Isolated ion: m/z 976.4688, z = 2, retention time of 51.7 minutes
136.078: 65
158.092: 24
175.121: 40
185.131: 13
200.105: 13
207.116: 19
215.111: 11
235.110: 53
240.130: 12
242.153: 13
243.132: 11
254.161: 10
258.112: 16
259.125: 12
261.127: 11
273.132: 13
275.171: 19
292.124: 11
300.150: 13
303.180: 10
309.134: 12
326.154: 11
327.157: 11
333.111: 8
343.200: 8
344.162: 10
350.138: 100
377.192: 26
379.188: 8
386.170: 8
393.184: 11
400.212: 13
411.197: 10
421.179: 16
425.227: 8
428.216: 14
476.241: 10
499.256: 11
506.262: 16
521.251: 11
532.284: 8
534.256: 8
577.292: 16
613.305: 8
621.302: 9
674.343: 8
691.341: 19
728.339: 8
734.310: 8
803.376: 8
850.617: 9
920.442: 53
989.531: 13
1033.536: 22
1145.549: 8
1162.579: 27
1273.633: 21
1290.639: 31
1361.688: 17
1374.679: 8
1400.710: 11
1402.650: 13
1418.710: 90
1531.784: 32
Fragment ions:
ion	m/z
y1	175.12
y4	476.24
y5	577.29
y6	691.34
y8	920.44
y9	1033.54
y10	1162.58
y11	1290.64
y12	1361.69
y13	1418.71
y14	1531.78
b2	235.11
b3	350.14
b4	421.18
b5	534.26
y1-NH3	158.09
y10-NH3	1145.55
y11-NH3	1273.63
y13-H2O	1400.71
a2	207.12
a5	506.26
internal-AL	185.13
internal-AQ	200.11
internal-ALG	242.15
internal-QE	258.11
internal-LTQ	343.20
internal-TQN	344.16
internal-GAQE	386.17
immonium Y	136.08
Assignment: YADALGAQELTQNTVSDR
Confidence: very high
PTMs: none
Molecular formula: C81H130N24O32
Monoisotopic mass: 1950.9283 Da
Cleavages seen: 13 of 17
Source protein: Phage shock protein A (IM30), suppresses sigma54-dependent transcription (Cgl2949, Q8NLJ3)
Residues: 198-215
Measured neutral mass: 1950.923 Da
Stretches of unproven order: Y1-A2, T11-Q12, V15-D17

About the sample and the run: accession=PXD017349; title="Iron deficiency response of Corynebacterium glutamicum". Sample: Corynebacterium glutamicum ATCC 13032. Recorded for this sample: strain: ATCC 13032; genotype: wild type; material: cells; medium: glucose minimal medium; time: late exponential phase; treatment: regular iron; dose: 36 µM iron. Digestion of the proteins employed trypsin. Acquisition instrument: TripleTOF 6600.